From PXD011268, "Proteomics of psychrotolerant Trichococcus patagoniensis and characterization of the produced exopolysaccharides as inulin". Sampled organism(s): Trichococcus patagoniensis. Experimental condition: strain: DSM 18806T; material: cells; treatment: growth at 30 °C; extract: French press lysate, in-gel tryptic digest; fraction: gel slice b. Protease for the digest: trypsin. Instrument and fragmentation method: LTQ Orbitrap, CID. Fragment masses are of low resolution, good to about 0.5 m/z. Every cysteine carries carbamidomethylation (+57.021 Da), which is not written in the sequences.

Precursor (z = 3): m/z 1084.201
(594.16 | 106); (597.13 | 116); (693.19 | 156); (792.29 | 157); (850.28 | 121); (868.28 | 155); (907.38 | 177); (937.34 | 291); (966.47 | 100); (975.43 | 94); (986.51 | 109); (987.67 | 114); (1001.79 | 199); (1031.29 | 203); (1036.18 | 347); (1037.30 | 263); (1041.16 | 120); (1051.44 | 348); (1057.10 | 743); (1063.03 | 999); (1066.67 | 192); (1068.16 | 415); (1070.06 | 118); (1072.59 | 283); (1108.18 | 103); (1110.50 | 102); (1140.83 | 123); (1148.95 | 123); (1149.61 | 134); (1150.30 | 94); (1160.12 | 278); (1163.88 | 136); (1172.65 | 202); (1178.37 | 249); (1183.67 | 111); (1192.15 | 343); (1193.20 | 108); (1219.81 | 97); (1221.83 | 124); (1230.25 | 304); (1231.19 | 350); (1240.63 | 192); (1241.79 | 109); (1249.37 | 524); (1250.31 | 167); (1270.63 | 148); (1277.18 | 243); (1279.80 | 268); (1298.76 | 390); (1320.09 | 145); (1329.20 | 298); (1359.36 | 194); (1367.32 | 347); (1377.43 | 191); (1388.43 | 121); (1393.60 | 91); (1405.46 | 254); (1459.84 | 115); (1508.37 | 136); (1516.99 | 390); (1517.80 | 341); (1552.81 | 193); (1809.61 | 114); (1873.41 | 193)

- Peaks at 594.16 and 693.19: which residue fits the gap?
  Peak-to-peak difference 99.03; matches valine (V), residue mass 99.07.

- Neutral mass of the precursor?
  Neutral mass: 3249.581 Da; formula: (m/z − 1.00728) × 3.

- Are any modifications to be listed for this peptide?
  Yes. Present: oxidation on M23.

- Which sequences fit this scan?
  EFQLHNVYFAKPEEIQQLEDVVM(+15.99)NDAK, probability 0.99

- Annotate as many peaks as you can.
  m/z 594.16: y5
m/z 693.19: y6
m/z 792.29: y7
m/z 850.28: b7-H2O
m/z 868.28: b7
m/z 907.38: y8
m/z 937.34: y16++
m/z 987.67: b16++
m/z 1001.79: y17++
m/z 1031.29: b8
m/z 1036.18: y9
m/z 1037.30: y9 isotope
m/z 1041.16: y26+++
m/z 1051.44: b17++
m/z 1108.18: b18++
m/z 1110.50: y19++
m/z 1163.88: b19-NH3++ or b19-H2O++
m/z 1172.65: b19++
m/z 1178.37: b9
m/z 1192.15: y20++
m/z 1230.25: b20++
m/z 1249.37: b10
m/z 1250.31: b10 isotope
m/z 1270.63: b21-H2O++
m/z 1279.80: b21++
m/z 1298.76: y22++
m/z 1320.09: b22-H2O++
m/z 1329.20: b22++
m/z 1367.32: y23++
m/z 1377.43: b11
m/z 1388.43: y12-NH3
m/z 1393.60: b23-H2O++
m/z 1405.46: y12
m/z 1459.84: b24++
m/z 1516.99: b25++
m/z 1552.81: b26++ or y26-NH3++

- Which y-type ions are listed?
  y5, y6, y7, y8, y9, y12, y16, y17, y19, y20, y22, y23 and y26.